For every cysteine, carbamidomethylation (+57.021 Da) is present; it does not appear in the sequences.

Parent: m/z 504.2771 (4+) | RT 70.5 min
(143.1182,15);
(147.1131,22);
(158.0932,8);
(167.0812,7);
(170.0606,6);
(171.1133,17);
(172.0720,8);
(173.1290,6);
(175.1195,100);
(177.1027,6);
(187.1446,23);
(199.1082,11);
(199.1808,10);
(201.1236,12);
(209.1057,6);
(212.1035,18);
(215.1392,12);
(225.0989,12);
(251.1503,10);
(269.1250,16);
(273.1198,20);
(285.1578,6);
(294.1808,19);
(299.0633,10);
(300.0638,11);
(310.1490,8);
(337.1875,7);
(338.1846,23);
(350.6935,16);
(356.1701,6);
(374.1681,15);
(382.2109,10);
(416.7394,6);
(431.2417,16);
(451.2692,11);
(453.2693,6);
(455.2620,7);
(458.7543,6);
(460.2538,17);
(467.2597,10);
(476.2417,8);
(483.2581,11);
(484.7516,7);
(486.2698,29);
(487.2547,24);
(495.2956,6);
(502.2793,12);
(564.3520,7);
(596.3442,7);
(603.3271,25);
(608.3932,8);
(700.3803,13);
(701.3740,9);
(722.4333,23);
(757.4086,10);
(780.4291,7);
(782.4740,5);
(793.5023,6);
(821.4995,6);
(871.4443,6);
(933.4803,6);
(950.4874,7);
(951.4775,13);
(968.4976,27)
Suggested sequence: TPNGLILSHLPNGPTAHFK
Posterior probability: 0.99
Bond coverage: 13 of 18 | Source protein: Ribosome production factor 1 (RPF1, Q9H9Y2) | Residues: 204-222 | Taxon: Homo sapiens
Peak annotations:
y1: 147.11
a2: 171.11
b2: 199.11
internal-PNG: 269.13
a3: 285.16
y2: 294.18
internal-TAH: 310.15
internal-LSH: 338.18
y6 2+: 350.69
internal-AHF: 356.17
internal-PNGL: 382.21
y3: 431.24
internal-ILSH: 451.27
a5: 455.26
b9-NH3 2+: 458.75
b9 2+: 467.26
y9-NH3 2+: 476.24
b5: 483.26
y9 2+: 484.75
internal-PNGLI: 495.30
y4: 502.28
b6: 596.34
y5: 603.33
y6: 700.38
y13-NH3 2+: 701.37
y7: 757.41
y8: 871.44
y9-H2O: 950.49
y9-NH3: 951.48
y9: 968.50

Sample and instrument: The sample is from Homo sapiens. Sample conditions: time: 3 h; method: label-free. The enzyme used for digestion was trypsin. Ions fragmented via HCD.